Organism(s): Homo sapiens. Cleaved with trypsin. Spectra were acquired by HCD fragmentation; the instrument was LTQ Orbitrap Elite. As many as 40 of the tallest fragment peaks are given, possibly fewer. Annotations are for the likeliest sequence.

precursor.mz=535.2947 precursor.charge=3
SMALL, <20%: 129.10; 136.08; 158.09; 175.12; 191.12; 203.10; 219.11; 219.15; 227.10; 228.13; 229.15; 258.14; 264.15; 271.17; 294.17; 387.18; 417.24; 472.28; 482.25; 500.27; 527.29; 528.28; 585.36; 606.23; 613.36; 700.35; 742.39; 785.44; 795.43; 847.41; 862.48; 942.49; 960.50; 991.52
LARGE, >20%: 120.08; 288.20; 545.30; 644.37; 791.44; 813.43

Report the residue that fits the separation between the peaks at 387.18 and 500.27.
Subtraction gives 113.09, which matches the residue mass of leucine or isoleucine (L/I) (113.08).

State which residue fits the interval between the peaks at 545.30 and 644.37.
The spacing comes out at 99.07. That corresponds to valine (V), residue mass 99.07.

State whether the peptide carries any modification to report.
No modification to report.

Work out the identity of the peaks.
175.12 y1
288.20 y2
417.24 y3
545.30 y4
644.37 y5
791.44 y6
862.48 y7
991.52 y8
258.14 b2
387.18 b3
500.27 b4
613.36 b5
742.39 b6
813.43 b7
960.50 b8
158.09 y1-NH3
271.17 y2-NH3
527.29 y4-H2O
528.28 y4-NH3
264.15 y4-H2O++
482.25 b4-H2O
795.43 b7-H2O
942.49 b8-H2O
472.28 a4
585.36 a5
785.44 a7
191.12 internal-AF-CO
219.11 internal-AF
228.13 internal-VQ
120.08 F immonium

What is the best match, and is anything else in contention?
KEEIIEAFVQELR
Match confidence: almost certain, 99%

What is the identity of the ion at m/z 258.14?
The signal at m/z 258.14 corresponds to b2, namely the first 2 residues (KE), charge 1+.